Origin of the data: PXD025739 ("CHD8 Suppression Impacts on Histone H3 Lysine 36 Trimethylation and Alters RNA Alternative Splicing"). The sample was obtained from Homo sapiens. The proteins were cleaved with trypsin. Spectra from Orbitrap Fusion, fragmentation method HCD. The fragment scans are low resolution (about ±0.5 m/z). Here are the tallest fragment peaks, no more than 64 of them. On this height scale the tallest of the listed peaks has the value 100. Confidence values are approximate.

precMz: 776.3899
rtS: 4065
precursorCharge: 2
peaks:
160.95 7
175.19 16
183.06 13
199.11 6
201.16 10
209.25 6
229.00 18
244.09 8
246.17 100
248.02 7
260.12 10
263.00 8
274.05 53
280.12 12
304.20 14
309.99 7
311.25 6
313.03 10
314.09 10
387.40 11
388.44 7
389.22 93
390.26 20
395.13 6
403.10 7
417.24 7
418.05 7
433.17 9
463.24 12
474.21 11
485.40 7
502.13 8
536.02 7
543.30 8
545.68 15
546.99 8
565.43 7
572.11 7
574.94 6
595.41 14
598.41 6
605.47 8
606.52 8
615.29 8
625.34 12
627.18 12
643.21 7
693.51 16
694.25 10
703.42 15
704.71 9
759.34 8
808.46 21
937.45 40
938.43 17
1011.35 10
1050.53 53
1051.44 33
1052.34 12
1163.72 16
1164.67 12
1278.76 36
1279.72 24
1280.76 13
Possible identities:
  C(cam)LDILEDYLIQ(deam)R (99%)
Calculated mass: 1550.7650 Da
Mass error: +0.1 ppm
Bond coverage: 9 of 11
Residues the ladder does not order: C1-L2, Y8-L9
Peak assignments:
- y1 +R, 175.19
- y2 +Q(deam), 304.20
- y3 +I, 417.24
- y5 +YL, 693.51
- y6 +D, 808.46
- y7 +E, 937.45
- y8 +L, 1050.53
- y9 +I, 1163.72
- y10 +D, 1278.76
- b2 +C(cam)L, 274.05
- b3 +D, 389.22
- b5 +IL, 615.29
- b5-NH3, 598.41
- a2, 246.17
- a4, 474.21
- b3 iso1, 390.26
- y7 iso1, 938.43
- y8 iso1, 1051.44
- y9 iso1, 1164.67
- y10 iso1, 1279.72